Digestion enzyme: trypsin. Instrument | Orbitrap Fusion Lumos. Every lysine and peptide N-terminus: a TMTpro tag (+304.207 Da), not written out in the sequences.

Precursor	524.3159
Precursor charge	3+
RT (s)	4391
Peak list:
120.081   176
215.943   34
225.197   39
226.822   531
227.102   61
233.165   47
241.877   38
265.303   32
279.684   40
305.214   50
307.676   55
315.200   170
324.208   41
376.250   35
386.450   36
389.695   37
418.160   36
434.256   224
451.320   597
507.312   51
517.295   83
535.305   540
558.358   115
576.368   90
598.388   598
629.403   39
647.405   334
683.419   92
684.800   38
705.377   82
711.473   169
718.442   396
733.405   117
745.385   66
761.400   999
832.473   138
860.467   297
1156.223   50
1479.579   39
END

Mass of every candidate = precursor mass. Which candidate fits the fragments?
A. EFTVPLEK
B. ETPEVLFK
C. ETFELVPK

B - ETPEVLFK.

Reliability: 99%
Fragment ions: 451.320 [y1]; 598.388 [y2]; 711.473 [y3]; 434.256 [b1]; 535.305 [b2]; 761.400 [b4]; 860.467 [b5]; 517.295 [b2-H2O]; 507.312 [a2]; 733.405 [a4]; 832.473 [a5]; 227.102 [internal PE]; 120.081 [immonium F]; 305.214 [tag ion]